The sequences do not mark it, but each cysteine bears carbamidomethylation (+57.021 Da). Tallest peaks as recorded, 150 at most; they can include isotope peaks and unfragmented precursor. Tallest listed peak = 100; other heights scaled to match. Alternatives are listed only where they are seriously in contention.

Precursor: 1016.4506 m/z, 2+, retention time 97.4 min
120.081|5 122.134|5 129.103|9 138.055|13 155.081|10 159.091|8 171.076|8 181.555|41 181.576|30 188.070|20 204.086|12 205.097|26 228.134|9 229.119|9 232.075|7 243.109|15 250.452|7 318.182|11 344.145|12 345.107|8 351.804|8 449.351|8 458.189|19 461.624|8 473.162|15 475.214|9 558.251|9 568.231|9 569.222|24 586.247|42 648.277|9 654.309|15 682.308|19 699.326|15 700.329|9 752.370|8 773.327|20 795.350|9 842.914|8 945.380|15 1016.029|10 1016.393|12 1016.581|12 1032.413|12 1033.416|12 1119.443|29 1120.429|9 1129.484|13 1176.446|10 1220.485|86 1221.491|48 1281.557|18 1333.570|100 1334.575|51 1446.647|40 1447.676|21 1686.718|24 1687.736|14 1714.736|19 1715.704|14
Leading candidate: LDDNQIITSSGDTTCALW with a sodium ion in place of a proton (+21.982 Da) (unlocalised) [90%]
Source protein: Guanine nucleotide-binding protein G(I)/G(S)/G(T) subunit beta-2 (GNB2, P62879)
Annotated peaks: Imm-W = 159.091; y_1+ = 205.097; b_2+ = 229.119; internal-CA = 232.075; internal-NQ = 243.109; y_2+ = 318.182; b_3+ = 344.145; b_4+ = 458.189; internal-DDNQ = 473.162; a_5+ = 558.251; b_5-H2O+ = 568.231; b_5-NH3+ = 569.222; b_5+ = 586.247; b_6-NH3+ = 682.308; b_6+ = 699.326; b_6+ isotope = 700.329; y_8+ = 945.380; y_9+ = 1032.413; y_9+ isotope = 1033.416; y_10+ = 1119.443; y_11+ = 1220.485; y_11+ isotope = 1221.491; b_12+ = 1281.557; y_12+ = 1333.570; y_12+ isotope = 1334.575; y_13+ = 1446.647; a_16+ = 1686.718; b_16+ = 1714.736

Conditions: The biological source of the sample is Homo sapiens. The study determines cryo-EM structures of assembled TDP-43 filaments from prefrontal cortex of individuals with type A FTLD-TDP. Mass spectrometry of the sarkosyl-insoluble, pronase-treated filament fraction was used to identify post-translational modifications of assembled TDP-43. The two runs are STAGE-tip fractions of chymotryptic digests; there is no control group. Proteins were proteolysed with chymotrypsin. Mass spectrometer Orbitrap Eclipse, fragmentation HCD.